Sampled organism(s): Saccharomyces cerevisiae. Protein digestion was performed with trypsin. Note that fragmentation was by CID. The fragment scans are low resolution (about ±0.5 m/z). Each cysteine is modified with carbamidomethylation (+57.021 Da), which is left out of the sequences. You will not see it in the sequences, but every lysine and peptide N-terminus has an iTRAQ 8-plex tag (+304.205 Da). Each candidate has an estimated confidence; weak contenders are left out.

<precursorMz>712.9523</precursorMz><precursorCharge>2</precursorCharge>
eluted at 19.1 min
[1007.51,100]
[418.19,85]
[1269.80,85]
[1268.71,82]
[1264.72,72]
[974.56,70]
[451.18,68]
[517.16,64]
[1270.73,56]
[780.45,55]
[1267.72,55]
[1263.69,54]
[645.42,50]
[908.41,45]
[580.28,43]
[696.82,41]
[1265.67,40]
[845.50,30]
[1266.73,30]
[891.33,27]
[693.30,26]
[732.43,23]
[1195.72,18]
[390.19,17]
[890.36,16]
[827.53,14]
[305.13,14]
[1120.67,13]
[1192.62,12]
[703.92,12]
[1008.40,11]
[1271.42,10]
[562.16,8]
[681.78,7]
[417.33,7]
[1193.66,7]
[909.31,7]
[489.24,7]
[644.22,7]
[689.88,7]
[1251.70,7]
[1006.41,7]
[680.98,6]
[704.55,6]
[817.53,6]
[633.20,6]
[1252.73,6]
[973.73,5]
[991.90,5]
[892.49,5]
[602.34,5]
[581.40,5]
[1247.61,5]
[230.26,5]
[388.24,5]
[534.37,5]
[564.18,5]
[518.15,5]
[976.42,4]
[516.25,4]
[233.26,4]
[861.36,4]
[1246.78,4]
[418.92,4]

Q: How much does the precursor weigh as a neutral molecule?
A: 1423.890 Da, i.e. (m/z − 1.00728) × 2.

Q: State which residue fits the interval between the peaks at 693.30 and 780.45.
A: The step is 87.15; serine (S) has residue mass 87.03 and matches it.

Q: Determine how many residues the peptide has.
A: Its length is 7 residues.

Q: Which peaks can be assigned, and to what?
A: 390.19 is a1; 418.19 is b1; 451.18 is y1; 489.24 is a2; 517.16 is b2; 518.15 is b2 isotope; 562.16 is y2-H2O; 580.28 is y2; 581.40 is y2 isotope; 645.42 is b3; 693.30 is y3; 703.92 is precursor-H2O++; 732.43 is b4; 780.45 is y4; 817.53 is a5; 827.53 is b5-H2O; 845.50 is b5; 890.36 is y5-H2O; 891.33 is y5-NH3; 892.49 is y5-NH3 isotope; 908.41 is y5; 909.31 is y5 isotope; 974.56 is b6; 1007.51 is y6; 1008.40 is y6 isotope

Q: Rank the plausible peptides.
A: LVQSLEK [high, 99%]

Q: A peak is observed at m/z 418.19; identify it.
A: m/z 418.19: b1, the first residue (L), charge 1+.